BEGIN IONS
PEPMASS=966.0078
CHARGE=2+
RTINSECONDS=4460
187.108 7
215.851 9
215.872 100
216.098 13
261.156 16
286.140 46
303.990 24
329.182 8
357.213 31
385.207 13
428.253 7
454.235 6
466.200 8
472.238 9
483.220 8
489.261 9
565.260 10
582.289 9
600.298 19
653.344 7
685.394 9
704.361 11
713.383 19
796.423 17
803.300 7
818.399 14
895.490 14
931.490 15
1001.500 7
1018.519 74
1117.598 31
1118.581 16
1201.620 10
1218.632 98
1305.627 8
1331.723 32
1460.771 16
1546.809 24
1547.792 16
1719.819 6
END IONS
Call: LGDVSQITVSLNNTDLNK, 99%
Modifications: none
Formula: C81H139N23O31
Mass error: +0.2 ppm
Explained intensity: 69%
Backbone bonds with an ion: 12 of 17
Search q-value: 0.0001
Source protein: Villin-like protein isoform X1 (vill, A0A8M9P642)
Protein positions: 790-807
Protein's organism: Danio rerio
Fragment annotation: 261.156 (y2), 489.261 (y4), 704.361 (y6), 818.399 (y7), 931.490 (y8), 1018.519 (y9), 1117.598 (y10), 1218.632 (y11), 1331.723 (y12), 1546.809 (y14), 286.140 (b3), 385.207 (b4), 472.238 (b5), 600.298 (b6), 713.383 (b7), 357.213 (y3-NH3), 1001.500 (y9-NH3), 1201.620 (y11-NH3), 454.235 (b5-H2O), 582.289 (b6-H2O), 796.423 (b8-H2O), 895.490 (b9-H2O), 187.108 (internal VS), 216.098 (internal SQ), 329.182 (internal SQI), 428.253 (internal VSQI)

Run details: Biological source: Danio rerio. Conditions of this sample: material: photoreceptor outer segments (retina); genotype: bbs1 knockout; time: adult, 5 months; extract: sucrose gradient enriched outer segments. The peptides result from digestion with trypsin. Acquisition details: instrument Q Exactive HF, fragmentation HCD.